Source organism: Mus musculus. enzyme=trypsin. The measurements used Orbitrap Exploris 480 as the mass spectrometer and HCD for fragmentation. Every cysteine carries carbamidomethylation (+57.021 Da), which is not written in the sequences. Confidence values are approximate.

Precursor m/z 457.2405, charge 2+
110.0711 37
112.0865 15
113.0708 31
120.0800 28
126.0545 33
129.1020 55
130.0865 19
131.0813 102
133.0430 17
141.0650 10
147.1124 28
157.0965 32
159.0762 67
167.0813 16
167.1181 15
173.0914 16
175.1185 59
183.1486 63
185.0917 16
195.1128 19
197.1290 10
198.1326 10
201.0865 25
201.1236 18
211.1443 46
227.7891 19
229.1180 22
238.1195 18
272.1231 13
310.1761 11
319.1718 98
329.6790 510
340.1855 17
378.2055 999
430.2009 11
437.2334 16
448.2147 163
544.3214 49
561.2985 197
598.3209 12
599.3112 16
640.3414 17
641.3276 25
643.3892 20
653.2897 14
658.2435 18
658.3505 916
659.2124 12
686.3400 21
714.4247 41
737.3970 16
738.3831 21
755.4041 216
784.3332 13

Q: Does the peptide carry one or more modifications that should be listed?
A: No, none.

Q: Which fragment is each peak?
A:
- 175.1185: y1 +R
- 319.1718: y3 +GS
- 448.2147: y4 +E
- 561.2985: y5 +L
- 658.3505: y6 +P
- 329.6790: y6++
- 755.4041: y7 +P
- 378.2055: y7++
- 159.0762: b2 +AS
- 430.2009: y4-H2O
- 640.3414: y6-H2O
- 641.3276: y6-NH3
- 737.3970: y7-H2O
- 738.3831: y7-NH3
- 141.0650: b2-H2O
- 238.1195: b3-H2O
- 131.0813: a2
- 157.0965: int. SP-CO
- 167.0813: int. SP-H2O
- 167.1181: int. PP-CO
- 183.1486: int. PL-CO
- 185.0917: int. SP
- 195.1128: int. PP
- 211.1443: int. PL
- 340.1855: int. PLE
- 112.0865: imm R-NH3

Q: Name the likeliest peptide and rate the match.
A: ASPPLEGSR - confident

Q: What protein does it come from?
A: Epoxide hydrolase 1 (Ephx1, Q9D379), residues 72 to 80.